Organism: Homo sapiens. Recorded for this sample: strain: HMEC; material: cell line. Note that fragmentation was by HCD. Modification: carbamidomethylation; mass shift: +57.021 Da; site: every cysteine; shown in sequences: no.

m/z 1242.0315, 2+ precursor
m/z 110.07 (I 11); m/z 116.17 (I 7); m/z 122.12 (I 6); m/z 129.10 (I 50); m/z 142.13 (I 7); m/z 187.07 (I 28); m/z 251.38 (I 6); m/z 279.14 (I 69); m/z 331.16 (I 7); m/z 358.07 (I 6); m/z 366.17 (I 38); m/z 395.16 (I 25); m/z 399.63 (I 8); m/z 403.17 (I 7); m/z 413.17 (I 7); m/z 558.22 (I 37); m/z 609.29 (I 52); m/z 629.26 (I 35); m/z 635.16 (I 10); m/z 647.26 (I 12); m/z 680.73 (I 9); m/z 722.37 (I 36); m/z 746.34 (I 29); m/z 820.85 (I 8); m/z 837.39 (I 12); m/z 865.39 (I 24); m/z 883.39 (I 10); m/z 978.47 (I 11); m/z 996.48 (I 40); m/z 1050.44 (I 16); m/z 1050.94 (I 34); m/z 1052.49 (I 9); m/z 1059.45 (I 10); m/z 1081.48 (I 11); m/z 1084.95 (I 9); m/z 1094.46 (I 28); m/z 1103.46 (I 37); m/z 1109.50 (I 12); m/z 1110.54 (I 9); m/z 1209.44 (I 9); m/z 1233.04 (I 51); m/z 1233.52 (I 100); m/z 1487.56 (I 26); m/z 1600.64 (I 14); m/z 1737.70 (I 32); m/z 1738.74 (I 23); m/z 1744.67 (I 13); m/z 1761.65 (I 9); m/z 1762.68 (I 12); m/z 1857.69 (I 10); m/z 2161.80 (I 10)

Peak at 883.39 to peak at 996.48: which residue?
The match is leucine or isoleucine (L/I): gap 113.09, residue mass 113.08.

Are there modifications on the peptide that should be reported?
Negative.

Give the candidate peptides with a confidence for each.
EPGEYAVHIMCDDEDIKDSPY
How sure: 0.99
Close rivals: -

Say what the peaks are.
1233.52 (prec-NH3 2+) | 279.14 (y2) | 609.29 (y5) | 1233.04 (prec-H2O 2+) | 996.48 (b9) | 366.17 (y3) | 558.22 (b5-H2O) | 722.37 (y6) | 629.26 (b6-H2O) | 1050.94 (b18-NH3 2+) | 1737.70 (y14) | 746.34 (b7) | 187.07 (int GE) | 1094.46 (b19-NH3 2+) | 1487.56 (y12) | 395.16 (b4-H2O) | 865.39 (b8-H2O) | 1050.44 (b18-H2O 2+) | 1600.64 (y13) | 837.39 (y7) | 647.26 (b6) | 1109.50 (b10-H2O) | 978.47 (b9-H2O) | 110.07 (Imm-H) | 1081.48 (y9) | 883.39 (b8) | 1059.45 (b18 2+) | 1761.65 (b15) | 413.17 (b4)